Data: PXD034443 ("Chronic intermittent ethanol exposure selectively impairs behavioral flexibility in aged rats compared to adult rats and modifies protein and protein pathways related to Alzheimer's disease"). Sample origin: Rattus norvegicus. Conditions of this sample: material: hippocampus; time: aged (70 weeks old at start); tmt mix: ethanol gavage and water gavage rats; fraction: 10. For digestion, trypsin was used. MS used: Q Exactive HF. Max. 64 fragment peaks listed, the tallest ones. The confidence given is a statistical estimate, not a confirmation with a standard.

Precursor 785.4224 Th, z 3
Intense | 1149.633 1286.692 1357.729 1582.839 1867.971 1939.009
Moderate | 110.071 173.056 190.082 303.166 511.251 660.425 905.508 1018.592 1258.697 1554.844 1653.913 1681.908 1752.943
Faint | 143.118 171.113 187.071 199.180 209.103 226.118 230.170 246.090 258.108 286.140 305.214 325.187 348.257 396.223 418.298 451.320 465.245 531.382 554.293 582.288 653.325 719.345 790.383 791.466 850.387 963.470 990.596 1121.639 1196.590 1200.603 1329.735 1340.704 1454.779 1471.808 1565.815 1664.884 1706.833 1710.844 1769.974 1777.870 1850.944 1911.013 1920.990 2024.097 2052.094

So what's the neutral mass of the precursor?
Computed: 2353.245 Da. Method: (m/z − 1.00728) × 3.

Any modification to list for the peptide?
Yes. What should be reported: a TMTpro tag on the N-terminus.

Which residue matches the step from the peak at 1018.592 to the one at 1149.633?
Difference 131.041, in line with methionine (M) (residue mass 131.040).

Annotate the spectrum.
  190.082 y2 +GN
  303.166 y3 +L
  418.298 b1 +(+304.21)-L
  531.382 b2 +L
  660.425 b3 +E
  791.466 b4 +M
  905.508 b5 +N
  1018.592 b6 +L
  1149.633 b7 +M
  1286.692 b8 +H
  1357.729 b9 +A
  1454.779 b10 +P
  1582.839 b11 +Q
  1681.908 b12 +V
  1752.943 b13 +A
  1867.971 b14 +D
  1939.009 b15 +A
  2052.094 b16 +I
  173.056 y2-NH3
  286.140 y3-NH3
  1340.704 b9-NH3
  1565.815 b11-NH3
  1664.884 b12-NH3
  1850.944 b14-NH3
  1920.990 b15-H2O
  990.596 a6
  1121.639 a7
  1258.697 a8
  1329.735 a9
  1554.844 a11
  1653.913 a12
  1911.013 a15
  2024.097 a16
  143.118 internal VA-CO
  171.113 internal VA
  187.071 internal AD
  209.103 internal HA
  226.118 internal PQ
  246.090 internal MN
  258.108 internal ADA
  325.187 internal PQV
  396.223 internal APQV
  511.251 internal PQVAD
  582.288 internal PQVADA
  110.071 immonium H
  305.214 cleaved tag

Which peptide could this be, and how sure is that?
(+304.21)-LLEMNLMHAPQVADAILGN
Confidence: very high
Competing matches: nothing close

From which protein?
Clathrin heavy chain 1 (Cltc, P11442), residues 584 to 602.